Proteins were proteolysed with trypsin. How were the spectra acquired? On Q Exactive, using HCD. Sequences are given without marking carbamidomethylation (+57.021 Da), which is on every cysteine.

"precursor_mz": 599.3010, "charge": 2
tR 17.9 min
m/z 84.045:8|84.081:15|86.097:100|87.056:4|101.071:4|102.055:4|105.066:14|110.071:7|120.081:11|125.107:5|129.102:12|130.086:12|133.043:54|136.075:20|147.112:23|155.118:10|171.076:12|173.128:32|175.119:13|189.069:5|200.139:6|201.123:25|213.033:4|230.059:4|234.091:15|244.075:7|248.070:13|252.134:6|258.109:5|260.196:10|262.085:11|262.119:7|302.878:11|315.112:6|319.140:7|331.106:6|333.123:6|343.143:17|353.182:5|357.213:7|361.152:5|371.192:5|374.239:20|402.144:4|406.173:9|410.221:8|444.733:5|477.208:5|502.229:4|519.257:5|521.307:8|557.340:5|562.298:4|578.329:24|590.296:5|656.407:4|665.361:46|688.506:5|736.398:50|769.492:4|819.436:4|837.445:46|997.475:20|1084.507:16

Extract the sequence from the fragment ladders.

The uncharged mass of the precursor at m/z 599.3010 (2+) is 1196.587 Da.

Series: y; read from: C-terminus; start: water plus a proton (19.018):
y1 147.112: +128.094 = K
y2 260.196: +113.084 = L/I
y3 374.239: +114.043 = N
y4 521.307: +147.068 = F
y5 578.329: +57.022 = G
y6 665.361: +87.032 = S
y7 736.398: +71.037 = A
y8 837.445: +101.047 = T
y9 997.475: +160.030 = C(+57.02)
y10 1084.507: +87.032 = S
Gap from the last y ion to MH+: 113.09 = L/I

In the b series, reading runs from the N-terminus and begins at a proton (1.007):
b2 201.123: +200.116 = perhaps L/I + S, or T + V (order unknown)
b3 361.152: +160.029 = C(+57.02)

So the match is LSCTASGFNIK, and its mass works out to 1196.586 Da. Telling L from I takes more than these masses.

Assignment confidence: high
Fragment matches:
  147.112 y1
  260.196 y2
  374.239 y3
  521.307 y4
  578.329 y5
  665.361 y6
  736.398 y7
  837.445 y8
  997.475 y9
  1084.507 y10
  201.123 b2
  361.152 b3
  129.102 y1-H2O
  130.086 y1-NH3
  357.213 y3-NH3
  819.436 y8-H2O
  410.221 y8-H2O++
  343.143 b3-H2O
  173.128 a2
  590.296 prec-H2O++
  230.059 int SC-H2O
  234.091 int CT-CO
  244.075 int CT-H2O
  248.070 int SC
  262.085 int CT
  262.119 int FN
  315.112 int CTA-H2O
  319.140 int GFN
  333.123 int CTA
  406.173 int SGFN
  84.081 K-NH3 immonium
  86.097 L/I immonium
  87.056 N immonium
  120.081 F immonium
  133.043 C(cam) immonium